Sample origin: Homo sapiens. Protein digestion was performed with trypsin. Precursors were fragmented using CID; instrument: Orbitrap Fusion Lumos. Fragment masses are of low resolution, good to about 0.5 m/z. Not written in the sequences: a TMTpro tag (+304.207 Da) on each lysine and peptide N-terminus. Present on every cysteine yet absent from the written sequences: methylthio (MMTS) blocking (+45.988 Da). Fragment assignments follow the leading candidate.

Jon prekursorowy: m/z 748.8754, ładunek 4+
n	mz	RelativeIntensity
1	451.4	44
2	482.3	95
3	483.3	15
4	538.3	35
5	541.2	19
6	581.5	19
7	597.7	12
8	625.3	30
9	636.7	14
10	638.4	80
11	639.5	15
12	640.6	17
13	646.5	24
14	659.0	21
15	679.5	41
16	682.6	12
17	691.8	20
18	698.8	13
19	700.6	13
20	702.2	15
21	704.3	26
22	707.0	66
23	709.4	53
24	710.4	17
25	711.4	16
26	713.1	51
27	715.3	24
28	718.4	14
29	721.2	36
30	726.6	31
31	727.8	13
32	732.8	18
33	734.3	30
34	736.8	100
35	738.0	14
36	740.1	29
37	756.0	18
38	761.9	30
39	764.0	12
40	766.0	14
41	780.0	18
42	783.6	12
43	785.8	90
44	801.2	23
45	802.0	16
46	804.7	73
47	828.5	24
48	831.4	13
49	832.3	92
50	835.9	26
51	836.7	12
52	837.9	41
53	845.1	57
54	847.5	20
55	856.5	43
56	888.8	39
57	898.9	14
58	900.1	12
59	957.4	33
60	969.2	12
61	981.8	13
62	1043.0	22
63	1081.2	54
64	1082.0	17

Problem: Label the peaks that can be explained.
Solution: 482.3: y4+, 581.5: y5+ +V, 638.4: y6+ +G, 709.4: y7+ +A, 856.5: y8+ +F, 957.4: y9+ +T, 766.0: y14++, 1081.2: y20++, 721.2: y20+++, 541.2: b2+ +CS, 704.3: b3+ +Y, 832.3: b4+ +Q, 969.2: b14++, 679.5: b15+++ +V, 713.1: b16+++ +T, 785.8: b18+++ +FA, 804.7: b19+++ +G, 837.9: b20+++ +V, 483.3: y4+ isotope, 639.5: y6+ isotope, 710.4: y7+ isotope

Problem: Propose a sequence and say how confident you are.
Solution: CSYQPTM[Oxidation]EGVHTVHVTFAGVPIPR
Confidence in the match: 99%
Close rivals: none found

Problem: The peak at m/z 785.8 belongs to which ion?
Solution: Peak at m/z 785.8, assigned b18+++: the first 18 residues (CSYQPTMEGVHTVHVTFA), charge 3+.

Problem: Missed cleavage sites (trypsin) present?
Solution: The peptide contains none.

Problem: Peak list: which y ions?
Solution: y4, y5, y6, y7, y8, y9, y14 and y20.